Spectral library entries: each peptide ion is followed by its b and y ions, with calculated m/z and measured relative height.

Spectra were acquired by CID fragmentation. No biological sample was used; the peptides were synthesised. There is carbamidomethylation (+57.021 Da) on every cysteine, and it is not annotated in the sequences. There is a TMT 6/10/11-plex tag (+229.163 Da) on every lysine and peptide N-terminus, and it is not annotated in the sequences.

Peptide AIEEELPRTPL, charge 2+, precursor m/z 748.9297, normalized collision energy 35
229.155  1.0 y2
301.207  6.0 b1
414.291  5.0 b2
477.766  100.0 y8^2
486.303  1.0 y4
542.288  2.0 y9^2
543.334  13.0 b3
583.356  12.0 y5
584.332  21.0 b8^2
598.830  3.0 y10^2
634.856  7.0 b9^2
672.377  12.0 b4
683.382  11.0 b10^2
696.440  18.0 y6
801.419  27.0 b5
825.483  9.0 y7
914.503  21.0 b6
954.525  12.0 y8
1083.568  8.0 y9
1167.657  2.0 b8
1196.652  7.0 y10
1268.705  3.0 b9

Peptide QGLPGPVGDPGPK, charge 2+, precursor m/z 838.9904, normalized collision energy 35
358.229  3.0 b1
376.276  1.0 y1
415.250  8.0 b2
473.328  7.0 y2
528.334  22.0 b3
530.350  2.0 y3
575.327  2.0 y10^2
627.403  100.0 y4
682.409  2.0 b5
799.451  2.0 y6
878.530  3.0 b7
995.572  2.0 y8
1050.578  78.0 b9
1052.594  2.0 y9
1149.646  19.0 y10
1204.652  1.0 b11
1319.752  2.0 y12

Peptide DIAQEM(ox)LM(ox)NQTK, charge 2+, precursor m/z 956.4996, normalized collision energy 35
345.197  71.4 b1
376.276  42.8 y1
458.281  57.1 b2
477.323  42.8 y2
529.318  57.1 b3
605.382  28.6 y3
657.377  57.1 b4
719.425  57.1 y4
786.419  100.0 b5
866.460  28.6 y5
933.455  28.6 b6
979.544  14.3 y6
1046.539  42.8 b7
1126.580  28.6 y7
1193.574  28.6 b8
1255.622  42.8 y8
1307.617  14.3 b9
1383.681  28.6 y9
1435.676  28.6 b10
1454.718  42.8 y10
1536.724  28.6 b11
1567.802  28.6 y11

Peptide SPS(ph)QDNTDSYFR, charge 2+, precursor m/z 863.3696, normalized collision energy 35
317.202  29.0 b1
322.187  2.0 y2
394.682  1.0 y6^2
414.255  7.0 b2
485.251  5.0 y3
572.283  100.0 y4
573.247  21.0 y9^2
581.253  2.0 b3
656.746  11.0 y10^2
687.310  7.0 y5
705.272  6.0 y11^2
709.312  3.0 b4
788.357  12.0 y6
824.339  41.0 b5
902.400  59.0 y7
938.382  5.0 b6
1017.427  12.0 y8
1039.429  3.0 b7
1145.486  23.0 y9
1154.456  38.0 b8
1241.488  1.0 b9
1312.484  27.0 y10
1404.552  1.0 b10
1409.537  24.0 y11
1551.620  4.0 b11

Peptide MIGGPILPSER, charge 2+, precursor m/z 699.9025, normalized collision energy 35
304.162  2.0 y2
361.211  71.0 b1
391.194  1.0 y3
474.295  47.0 b2
488.246  48.0 y4
531.316  23.0 b3
588.338  27.0 b4
601.330  12.0 y5
685.390  10.0 b5
714.414  1.0 y6
798.474  47.0 b6
811.467  22.0 y7
868.489  24.0 y8
911.559  100.0 b7
925.510  90.0 y9
1038.594  72.0 y10
1095.643  4.0 b9
1224.686  27.0 b10

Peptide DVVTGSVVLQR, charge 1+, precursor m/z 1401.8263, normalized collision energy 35
444.266  2.0 b2
515.330  1.0 y4
543.334  5.0 b3
644.382  3.0 b4
701.403  4.0 b5
758.452  3.0 y7
788.435  8.0 b6
859.500  4.0 y8
887.504  10.0 b7
958.568  3.0 y9
986.572  24.0 b8
1057.636  100.0 y10
1099.656  15.0 b9
1227.715  18.0 b10

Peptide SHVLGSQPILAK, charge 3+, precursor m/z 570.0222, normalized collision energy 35
277.168  1.0 b3^2
333.710  4.0 b4^2
362.221  6.0 b5^2
376.276  20.0 y1
385.771  48.0 y5^2
405.737  6.0 b6^2
447.313  40.0 y2
449.800  3.0 y6^2
454.261  3.0 b2
469.766  76.0 b7^2
493.316  1.0 y7^2
518.293  12.0 b8^2
521.827  3.0 y8^2
553.330  100.0 b3
560.397  39.0 y3
574.835  12.0 b9^2
578.369  2.0 y9^2
631.377  49.0 b10^2
666.414  20.0 b4
673.481  8.0 y4
696.432  1.0 y11^2
723.435  2.0 b5
770.534  52.0 y5
810.467  3.0 b6
938.526  28.0 b7

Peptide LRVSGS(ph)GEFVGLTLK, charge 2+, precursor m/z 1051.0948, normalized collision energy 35
343.254  2.0 b1
376.276  11.0 y1
489.360  5.0 y2
499.355  4.0 b2
590.407  6.0 y3
598.424  2.0 b3
621.808  2.0 b9^2
671.342  2.0 b10^2
680.360  1.0 y10^2
685.456  2.0 b4
699.853  2.0 b11^2
703.492  3.0 y4
708.870  1.0 y11^2
742.477  3.0 b5
756.395  2.0 b12^2
760.513  11.0 y5
801.921  4.0 y13^2
806.919  6.0 b13^2
859.581  6.0 y6
863.461  100.0 b14^2
879.971  3.0 y14^2
909.476  4.0 b6
966.497  10.0 b7
1006.650  19.0 y7
1095.540  4.0 b8
1192.714  13.0 y9
1242.608  3.0 b9
1341.677  5.0 b10
1398.698  3.0 b11
1503.766  2.0 y12
1511.782  2.0 b12
1602.834  1.0 y13
1725.914  4.0 b14
1758.935  1.0 y14

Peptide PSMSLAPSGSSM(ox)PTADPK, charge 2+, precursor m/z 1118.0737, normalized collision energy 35
376.276  4.2 y1
414.255  1.4 b2
473.328  100.0 y2
545.295  4.2 b3
588.355  2.8 y3
632.328  8.5 b4
659.393  1.4 y4
745.412  14.1 b5
816.449  39.4 b6
857.493  7.0 y6
1000.534  4.2 b8
1004.528  1.4 y7
1057.555  2.8 b9
1091.560  1.4 y8
1144.587  2.8 b10
1231.619  2.8 b11
1235.614  1.4 y10
1378.654  8.5 b12
1419.699  18.3 y12
1490.736  4.2 y13
1647.792  2.8 b15
1762.819  59.1 b16

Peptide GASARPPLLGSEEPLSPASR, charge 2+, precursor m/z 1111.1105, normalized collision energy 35
430.241  6.1 y4
445.261  6.1 b3
516.298  3.0 b4
517.273  6.1 y5
536.767  3.0 y10^2
575.351  3.0 b10^2
630.357  15.1 y6
672.399  21.2 b5
683.388  6.1 b12^2
727.410  69.7 y7
747.909  6.1 b13^2
775.415  3.0 y15^2
796.436  9.1 b14^2
853.465  9.1 y16^2
856.452  30.3 y8
866.505  15.1 b7
888.984  6.1 y17^2
896.494  30.3 b16^2
932.500  6.1 y18^2
968.018  9.1 y19^2
979.589  21.2 b8
980.539  21.2 b18^2
985.495  9.1 y9
1024.055  18.2 b19^2
1072.527  33.3 y10
1092.673  100.0 b9
1129.548  9.1 y11
1149.694  6.1 b10
1242.632  9.1 y12
1355.717  6.1 y13
1365.769  39.4 b12
1452.769  6.1 y14
1494.811  57.6 b13
1549.822  51.5 y15
1591.864  6.1 b14
1704.948  12.1 b15
1705.923  3.0 y16
1776.960  3.0 y17
1791.980  6.1 b16
1863.992  3.0 y18

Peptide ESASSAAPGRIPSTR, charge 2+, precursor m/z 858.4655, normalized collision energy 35
276.167  2.5 y2
359.213  7.5 b1
363.199  1.2 y3
442.259  5.0 y8^2
446.245  7.5 b2
460.251  20.0 y4
477.778  1.2 y9^2
513.296  1.2 y10^2
517.282  8.8 b3
556.812  1.2 y11^2
572.301  6.2 b10^2
573.336  12.5 y5
600.328  2.5 y12^2
604.314  7.5 b4
628.843  10.0 b11^2
635.847  3.8 y13^2
677.370  7.5 b12^2
679.363  100.0 y14^2
691.346  8.8 b5
720.886  3.8 b13^2
729.437  6.2 y6
762.383  25.0 b6
771.410  26.2 b14^2
786.458  21.3 y7
833.420  47.5 b7
883.511  16.2 y8
930.473  1.2 b8
954.548  6.2 y9
987.494  3.8 b9
1025.585  6.2 y10
1112.617  2.5 y11
1143.596  13.7 b10
1199.649  5.0 y12
1256.680  16.2 b11
1357.718  5.0 y14
1440.764  2.5 b13
1541.812  16.2 b14